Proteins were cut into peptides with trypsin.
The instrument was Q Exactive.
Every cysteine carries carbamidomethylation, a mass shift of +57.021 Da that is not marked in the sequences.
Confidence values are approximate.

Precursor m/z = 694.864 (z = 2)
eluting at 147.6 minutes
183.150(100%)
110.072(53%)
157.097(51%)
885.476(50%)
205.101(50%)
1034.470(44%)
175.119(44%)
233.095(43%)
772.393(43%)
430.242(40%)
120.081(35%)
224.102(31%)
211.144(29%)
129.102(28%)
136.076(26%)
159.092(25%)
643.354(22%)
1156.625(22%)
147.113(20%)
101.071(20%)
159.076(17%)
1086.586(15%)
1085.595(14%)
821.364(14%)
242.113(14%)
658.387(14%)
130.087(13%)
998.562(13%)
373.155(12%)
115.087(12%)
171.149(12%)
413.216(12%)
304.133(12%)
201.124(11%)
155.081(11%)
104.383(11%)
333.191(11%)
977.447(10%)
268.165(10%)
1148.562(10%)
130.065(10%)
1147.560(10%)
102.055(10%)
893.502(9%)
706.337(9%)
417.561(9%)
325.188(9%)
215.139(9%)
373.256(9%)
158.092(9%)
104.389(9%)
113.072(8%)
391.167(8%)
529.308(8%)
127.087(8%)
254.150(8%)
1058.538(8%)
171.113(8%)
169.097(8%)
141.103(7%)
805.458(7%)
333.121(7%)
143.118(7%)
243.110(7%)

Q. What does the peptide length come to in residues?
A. It has 13 residues.

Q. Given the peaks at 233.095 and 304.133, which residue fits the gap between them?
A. The separation is 71.038, consistent with alanine (A) at residue mass 71.037.

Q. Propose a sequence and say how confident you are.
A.
- TMASLIENVPASR - 0.99

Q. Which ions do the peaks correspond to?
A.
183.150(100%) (unassigned)
110.072(53%) (unassigned)
157.097(51%) (unassigned)
885.476(50%) (y8)
205.101(50%) (a2)
1034.470(44%) (unassigned)
175.119(44%) (y1)
233.095(43%) (b2)
772.393(43%) (y7)
430.242(40%) (y4)
120.081(35%) (unassigned)
224.102(31%) (unassigned)
211.144(29%) (unassigned)
129.102(28%) (unassigned)
136.076(26%) (unassigned)
159.092(25%) (unassigned)
643.354(22%) (y6)
1156.625(22%) (y11)
147.113(20%) (unassigned)
101.071(20%) (unassigned)
159.076(17%) (unassigned)
1086.586(15%) (unassigned)
1085.595(14%) (y10)
821.364(14%) (unassigned)
242.113(14%) (unassigned)
658.387(14%) (unassigned)
130.087(13%) (unassigned)
998.562(13%) (y9)
373.155(12%) (b4-H2O)
115.087(12%) (unassigned)
171.149(12%) (unassigned)
413.216(12%) (y4-NH3)
304.133(12%) (b3)
201.124(11%) (unassigned)
155.081(11%) (unassigned)
104.383(11%) (unassigned)
333.191(11%) (y3)
977.447(10%) (unassigned)
268.165(10%) (internal VPA)
1148.562(10%) (unassigned)
130.065(10%) (unassigned)
1147.560(10%) (unassigned)
102.055(10%) (E immonium)
893.502(9%) (unassigned)
706.337(9%) (unassigned)
417.561(9%) (unassigned)
325.188(9%) (unassigned)
215.139(9%) (unassigned)
373.256(9%) (unassigned)
158.092(9%) (y1-NH3)
104.389(9%) (unassigned)
113.072(8%) (unassigned)
391.167(8%) (b4)
529.308(8%) (y5)
127.087(8%) (unassigned)
254.150(8%) (unassigned)
1058.538(8%) (unassigned)
171.113(8%) (unassigned)
169.097(8%) (unassigned)
141.103(7%) (unassigned)
805.458(7%) (unassigned)
333.121(7%) (unassigned)
143.118(7%) (unassigned)
243.110(7%) (unassigned)
Probable second peptide in the scan: GSPLGGVDQNMWK, 2+, precursor 694.83. Ions: 147.113 y1, 242.113 b3, 706.337 y5, 821.364 y6, 977.447 y8, 1034.470 y9, 1147.560 y10